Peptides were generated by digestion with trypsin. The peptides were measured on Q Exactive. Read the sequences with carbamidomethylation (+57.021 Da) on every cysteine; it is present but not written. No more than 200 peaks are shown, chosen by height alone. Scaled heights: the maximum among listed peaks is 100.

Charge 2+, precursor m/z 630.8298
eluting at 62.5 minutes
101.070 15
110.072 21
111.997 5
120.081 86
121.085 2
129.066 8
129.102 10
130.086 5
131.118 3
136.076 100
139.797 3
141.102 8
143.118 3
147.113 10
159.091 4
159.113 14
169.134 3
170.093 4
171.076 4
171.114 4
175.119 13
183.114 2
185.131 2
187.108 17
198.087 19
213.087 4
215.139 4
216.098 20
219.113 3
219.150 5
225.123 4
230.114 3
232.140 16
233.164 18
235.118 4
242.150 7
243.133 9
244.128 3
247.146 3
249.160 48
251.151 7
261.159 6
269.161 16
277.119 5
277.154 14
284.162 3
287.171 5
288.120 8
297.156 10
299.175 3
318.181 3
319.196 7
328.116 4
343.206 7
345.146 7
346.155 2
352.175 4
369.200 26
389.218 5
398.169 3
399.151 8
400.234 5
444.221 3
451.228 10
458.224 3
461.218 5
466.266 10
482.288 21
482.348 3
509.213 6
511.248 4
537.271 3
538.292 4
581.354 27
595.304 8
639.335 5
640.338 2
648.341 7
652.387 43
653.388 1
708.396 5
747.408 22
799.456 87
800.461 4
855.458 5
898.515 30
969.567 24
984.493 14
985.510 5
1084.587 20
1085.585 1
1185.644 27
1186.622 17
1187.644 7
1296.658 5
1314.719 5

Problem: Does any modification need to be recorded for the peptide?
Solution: Modifications to report: none.

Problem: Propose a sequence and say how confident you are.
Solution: YLEFLEFTAK
Reliability: 0.99

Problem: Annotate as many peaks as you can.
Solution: imm(F) 120.081 | imm(F) iso1 121.085 | y1-18 129.102 | y1-17 130.086 | imm(Y) 136.076 | y1 147.113 | a2 249.160 | b2 277.154 | y3 319.196 | y4 466.266 | FLEF internal 537.271 | y5 595.304 | b5-18 648.341 | y6 708.396 | y7 855.458 | y8 984.493
Likely interfering peptide: AGSVFLQTDAVFAVLHGR, 3+, precursor 630.01. Ions: b2 129.066 | y1 175.119 | b3 216.098 | y2 232.140 | y3 369.200 | y5 581.354 | y6 652.387 | y7 799.456 | y9 969.567 | y10 1084.587